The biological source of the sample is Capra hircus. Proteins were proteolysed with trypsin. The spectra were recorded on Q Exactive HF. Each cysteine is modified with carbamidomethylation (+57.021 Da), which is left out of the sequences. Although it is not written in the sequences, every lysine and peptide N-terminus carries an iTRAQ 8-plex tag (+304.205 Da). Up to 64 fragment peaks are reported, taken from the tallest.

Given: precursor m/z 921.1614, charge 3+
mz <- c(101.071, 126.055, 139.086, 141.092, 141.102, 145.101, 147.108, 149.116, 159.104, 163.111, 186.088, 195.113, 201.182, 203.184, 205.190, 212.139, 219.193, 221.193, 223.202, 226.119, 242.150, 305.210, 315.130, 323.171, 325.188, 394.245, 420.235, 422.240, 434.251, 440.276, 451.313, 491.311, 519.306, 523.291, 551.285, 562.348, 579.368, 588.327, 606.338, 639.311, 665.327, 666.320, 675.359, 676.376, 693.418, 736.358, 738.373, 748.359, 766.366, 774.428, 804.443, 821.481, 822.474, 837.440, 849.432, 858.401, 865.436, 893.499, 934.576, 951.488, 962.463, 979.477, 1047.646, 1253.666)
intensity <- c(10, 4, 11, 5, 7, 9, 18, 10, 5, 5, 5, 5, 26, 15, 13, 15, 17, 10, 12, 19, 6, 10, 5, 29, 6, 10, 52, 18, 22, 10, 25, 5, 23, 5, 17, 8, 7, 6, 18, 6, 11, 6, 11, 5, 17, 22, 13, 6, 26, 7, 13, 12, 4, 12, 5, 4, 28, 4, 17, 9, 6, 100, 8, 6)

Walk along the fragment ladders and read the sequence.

Charge 3+ and m/z 921.1614 put the neutral mass of the precursor at 2760.462 Da.

y ladder, starting at 19.018 for water plus a proton, read from the C-terminus:
y1 451.313: +432.295 = K(+304.21)
y2 579.368: +128.055 = Q
y3 693.418: +114.050 = N
y4 821.481: +128.063 = Q
y5 934.576: +113.095 = L/I
y6 1047.646: +113.070 = L/I
Step from the last y ion to MH+: 1713.82 = an unassigned stretch

b-ion series, N-terminus onward, starting at 1.007 (a proton):
b1 420.235: +419.228 = D with the terminal +304.21
b2 519.306: +99.071 = V
b3 606.338: +87.032 = S
b4 766.366: +160.028 = C(+57.02)
b5 865.436: +99.070 = V
b6 979.477: +114.041 = N

Across the two ladders, b 979.477 to the complement of y 1047.646: 735.35 = an unassigned stretch

Putting the steps together: DVSCVN{735.35}LLQNQK. This is not a full sequence. Read L as L or I.

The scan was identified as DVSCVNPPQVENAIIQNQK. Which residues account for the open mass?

735.35: PPQVENA, 735.355 by calculation
The whole peptide comes to 2760.469 Da, against 2760.462 measured.

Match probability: 99%
Annotated peaks:
* 101.071 = immonium Q
* 186.088 = int NA
* 195.113 = int PP
* 226.119 = int PQ
* 242.150 = int IQ
* 305.210 = tag ion
* 315.130 = int ENA
* 323.171 = int PPQ
* 325.188 = int PQV
* 420.235 = b1
* 422.240 = int PPQV
* 451.313 = y1
* 491.311 = a2
* 519.306 = b2
* 562.348 = y2-NH3
* 579.368 = y2
* 588.327 = b3-H2O
* 606.338 = b3
* 639.311 = int PQVENA
* 665.327 = int PPQVEN
* 693.418 = y3
* 738.373 = a4
* 748.359 = b4-H2O
* 766.366 = b4
* 804.443 = y4-NH3
* 821.481 = y4
* 837.440 = a5
* 865.436 = b5
* 934.576 = y5
* 951.488 = a6
* 962.463 = b6-NH3
* 979.477 = b6
* 1047.646 = y6